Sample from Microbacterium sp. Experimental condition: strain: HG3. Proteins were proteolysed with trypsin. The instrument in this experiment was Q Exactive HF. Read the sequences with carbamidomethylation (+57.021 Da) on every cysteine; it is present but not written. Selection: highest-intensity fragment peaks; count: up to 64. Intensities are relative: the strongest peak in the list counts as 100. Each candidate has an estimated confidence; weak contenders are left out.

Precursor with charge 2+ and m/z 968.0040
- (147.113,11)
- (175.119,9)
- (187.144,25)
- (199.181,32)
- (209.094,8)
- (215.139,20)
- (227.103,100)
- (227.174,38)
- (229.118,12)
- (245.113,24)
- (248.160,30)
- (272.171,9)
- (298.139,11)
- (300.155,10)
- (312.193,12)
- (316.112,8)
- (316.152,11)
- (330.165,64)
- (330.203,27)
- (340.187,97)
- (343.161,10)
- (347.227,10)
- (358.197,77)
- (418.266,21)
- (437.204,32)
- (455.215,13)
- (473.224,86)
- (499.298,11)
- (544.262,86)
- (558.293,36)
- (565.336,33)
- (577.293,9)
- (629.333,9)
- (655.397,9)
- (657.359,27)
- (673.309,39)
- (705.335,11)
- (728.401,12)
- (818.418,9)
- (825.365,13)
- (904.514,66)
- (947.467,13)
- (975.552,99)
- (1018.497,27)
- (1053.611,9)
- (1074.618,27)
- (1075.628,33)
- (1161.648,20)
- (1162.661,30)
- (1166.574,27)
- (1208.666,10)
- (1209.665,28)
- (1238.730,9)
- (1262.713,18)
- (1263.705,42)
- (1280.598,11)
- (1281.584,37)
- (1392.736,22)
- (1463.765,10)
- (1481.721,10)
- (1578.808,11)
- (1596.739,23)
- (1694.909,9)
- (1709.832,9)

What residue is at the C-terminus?
Residue: lysine (K).

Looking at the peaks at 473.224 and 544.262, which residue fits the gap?
A residue mass of 71.037, that of alanine (A), matches the observed gap of 71.038.

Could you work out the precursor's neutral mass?
With 1.00728 as the proton mass, (m/z − 1.00728) × 2 = 1933.993 Da.

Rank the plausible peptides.
[Acetyl]-TTIDAETSVAPLEFAVTK (prob. 99%)

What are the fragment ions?
y1 at 147.113, int TI-CO at 187.144, int TI at 215.139, b2-H2O at 227.103, int ID at 229.118, b2 at 245.113, y2 at 248.160, int IDA at 300.155, int DAE at 316.112, int TID at 330.165, a3 at 330.203, b3-H2O at 340.187, y3 at 347.227, b3 at 358.197, y4 at 418.266, b4-H2O at 455.215, b4 at 473.224, b5 at 544.262, int PLEFA at 558.293, y5 at 565.336, int PLEFAV at 657.359, b6 at 673.309, y8 at 904.514, y9 at 975.552, y10 at 1074.618, y10 13C at 1075.628, y11 at 1161.648

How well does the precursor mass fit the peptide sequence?
By calculation the m/z is 968.0015, which means an error of +2.6 ppm.

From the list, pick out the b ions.
b2, b3, b4, b5 and b6.

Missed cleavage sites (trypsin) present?
No, none.